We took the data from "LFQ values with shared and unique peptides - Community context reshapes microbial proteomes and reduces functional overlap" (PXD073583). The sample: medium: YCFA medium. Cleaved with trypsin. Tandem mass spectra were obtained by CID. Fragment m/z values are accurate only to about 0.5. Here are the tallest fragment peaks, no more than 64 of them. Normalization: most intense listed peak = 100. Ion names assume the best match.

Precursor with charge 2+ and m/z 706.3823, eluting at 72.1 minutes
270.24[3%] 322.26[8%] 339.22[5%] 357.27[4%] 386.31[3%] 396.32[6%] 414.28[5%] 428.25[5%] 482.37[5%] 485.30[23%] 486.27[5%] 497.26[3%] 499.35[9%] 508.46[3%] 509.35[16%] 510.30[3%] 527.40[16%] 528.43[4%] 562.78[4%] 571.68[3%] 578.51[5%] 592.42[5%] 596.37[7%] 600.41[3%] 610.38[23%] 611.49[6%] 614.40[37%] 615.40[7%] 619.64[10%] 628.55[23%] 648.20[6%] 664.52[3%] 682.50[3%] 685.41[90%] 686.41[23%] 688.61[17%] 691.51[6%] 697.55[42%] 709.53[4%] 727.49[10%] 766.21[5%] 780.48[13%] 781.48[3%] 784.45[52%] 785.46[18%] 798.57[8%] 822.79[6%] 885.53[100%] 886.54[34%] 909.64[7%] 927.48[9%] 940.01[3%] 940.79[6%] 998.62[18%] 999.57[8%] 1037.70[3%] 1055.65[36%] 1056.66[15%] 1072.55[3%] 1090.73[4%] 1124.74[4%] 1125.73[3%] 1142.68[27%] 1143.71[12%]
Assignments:
885.53 y7
685.41 y5
784.45 y6
697.55 p-H2O^2+
614.40 y4
1055.65 y9
886.54 y7 isotope
1142.68 y10
485.30 y3
628.55 y11^2+ or b7
686.41 y5 isotope
610.38 b7-H2O
998.62 y8
785.46 y6 isotope
527.40 b6
509.35 b6-H2O
1056.66 y9 isotope
780.48 b9-H2O
1143.71 y10 isotope
727.49 b8
927.48 b10
499.35 a6
999.57 y8 isotope
322.26 y2
798.57 b9
596.37 y4-H2O
909.64 b10-H2O
615.40 y4 isotope
611.49 b7-H2O isotope
396.32 b5-H2O
414.28 b5
339.22 b4-H2O
486.27 y3 isotope
1124.74 y10-H2O
709.53 b8-H2O
1090.73 b11
357.27 b4
1072.55 b11-H2O
510.30 b6-H2O isotope
386.31 a5
781.48 b9-H2O isotope
1037.70 y9-H2O
270.24 b3
600.41 a7
Best hit: VGLSGLTVAEYFR
Assignment confidence: 99%
Runners-up: nothing close
Chemical formula: C65H102N16O19
Cleavages seen: 9 of 12
Source protein: ATP synthase subunit beta (atpD, A0A1M6BYC6)
Residues: 223-235
Organism: Butyrivibrio fibrisolvens
Precursor neutral mass: 1410.750 Da